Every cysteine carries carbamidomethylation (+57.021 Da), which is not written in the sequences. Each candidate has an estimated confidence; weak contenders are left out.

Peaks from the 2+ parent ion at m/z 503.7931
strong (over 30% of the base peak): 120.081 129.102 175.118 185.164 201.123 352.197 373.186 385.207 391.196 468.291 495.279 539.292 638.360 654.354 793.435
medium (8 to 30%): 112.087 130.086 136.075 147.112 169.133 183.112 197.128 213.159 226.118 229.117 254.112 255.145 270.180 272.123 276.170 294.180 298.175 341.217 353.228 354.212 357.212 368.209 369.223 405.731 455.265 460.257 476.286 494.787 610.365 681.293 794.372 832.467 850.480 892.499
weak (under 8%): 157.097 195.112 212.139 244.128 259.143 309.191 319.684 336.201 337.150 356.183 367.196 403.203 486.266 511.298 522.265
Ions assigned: 112.087 is immonium R-NH3, 169.133 is a2, 175.118 is y1, 195.112 is int. PP, 197.128 is b2, 201.123 is int. EV-CO, 229.117 is int. EV, 255.145 is y2-NH3, 294.180 is int. VPP, 319.684 is b6^2, 336.201 is b3-NH3, 352.197 is y3-NH3, 353.228 is b3, 368.209 is b7^2, 369.223 is y3, 405.731 is y7^2, 455.265 is y8^2, 468.291 is y4, 494.787 is p-H2O^2, 495.279 is p-NH3^2, 511.298 is a5, 522.265 is b5-NH3, 539.292 is b5, 610.365 is a6, 638.360 is b6, 654.354 is y6, 793.435 is y7-NH3, 832.467 is b8, 892.499 is y8-NH3
Possible sequences:
* PVRGEVPPR (0.99)
Mods: none; Formula: C44H75N15O12; Calculated mass: 1005.5720 Da; Mass error: -0.3 ppm; Bond coverage: 7 of 8; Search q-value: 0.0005; Species: Homo sapiens; Termini: one end was not made by the enzyme; Order not fixed by the main ion series: G4-E5

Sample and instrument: The study's record names Homo sapiens and Mycobacterium tuberculosis H37Rv. Conditions of this sample: material: exhaled breath condensate; extract: total protein, trypsin digest. Cleaved with trypsin. The instrument was Q Exactive HF-X.